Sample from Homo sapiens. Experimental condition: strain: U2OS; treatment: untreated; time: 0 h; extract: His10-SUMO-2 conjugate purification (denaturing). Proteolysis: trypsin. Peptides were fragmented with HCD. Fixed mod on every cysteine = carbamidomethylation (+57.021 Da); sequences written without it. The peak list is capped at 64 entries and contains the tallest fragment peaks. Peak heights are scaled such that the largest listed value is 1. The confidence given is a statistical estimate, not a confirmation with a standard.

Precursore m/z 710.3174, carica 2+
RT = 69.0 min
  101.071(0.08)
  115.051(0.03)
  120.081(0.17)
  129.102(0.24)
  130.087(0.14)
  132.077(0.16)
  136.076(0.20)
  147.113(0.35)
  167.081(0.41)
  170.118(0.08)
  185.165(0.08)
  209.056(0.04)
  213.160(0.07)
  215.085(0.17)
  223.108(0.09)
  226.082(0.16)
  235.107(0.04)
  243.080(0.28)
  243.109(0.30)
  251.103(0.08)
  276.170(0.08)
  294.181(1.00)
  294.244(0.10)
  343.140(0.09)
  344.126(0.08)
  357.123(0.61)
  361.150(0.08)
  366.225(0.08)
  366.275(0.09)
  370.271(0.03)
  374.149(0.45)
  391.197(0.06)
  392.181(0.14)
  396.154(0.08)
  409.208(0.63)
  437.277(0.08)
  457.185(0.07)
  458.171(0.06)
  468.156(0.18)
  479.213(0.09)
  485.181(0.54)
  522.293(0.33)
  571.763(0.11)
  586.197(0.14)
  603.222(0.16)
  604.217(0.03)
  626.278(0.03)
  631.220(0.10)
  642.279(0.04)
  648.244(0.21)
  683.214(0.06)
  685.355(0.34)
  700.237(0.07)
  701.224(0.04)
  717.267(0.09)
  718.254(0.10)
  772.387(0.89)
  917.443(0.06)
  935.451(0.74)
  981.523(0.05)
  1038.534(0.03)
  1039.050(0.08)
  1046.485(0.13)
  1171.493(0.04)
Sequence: [Gln->pyro-Glu]-QMNQYSYIDFK
Reliability: firm, 99%
Mods: cyclisation to pyroglutamate on the N-terminus
Molecular formula: C65H90N14O20S
Theoretical neutral mass: 1418.6177 Da
Precursor mass error: +1.8 ppm
Explained intensity: 77%
Ions assigned: 101.071 = imm. Q, 120.081 = imm. F, 129.102 = y1-H2O, 130.087 = y1-NH3, 136.076 = imm. Y, 147.113 = y1, 215.085 = a2, 223.108 = internal-YS-CO, 243.080 = b2, 243.109 = internal-NQ, 251.103 = internal-YS, 276.170 = y2-H2O, 294.181 = y2, 357.123 = b3, 374.149 = internal-MNQ, 391.197 = y3-H2O, 392.181 = y3-NH3, 409.208 = y3, 457.185 = a4, 468.156 = b4-NH3, 479.213 = internal-SYID, 485.181 = b4, 522.293 = y4, 631.220 = b5-NH3, 648.244 = b5, 685.355 = y5, 717.267 = b6-H2O, 718.254 = b6-NH3, 772.387 = y6, 917.443 = y7-H2O, 935.451 = y7, 1046.485 = y8-NH3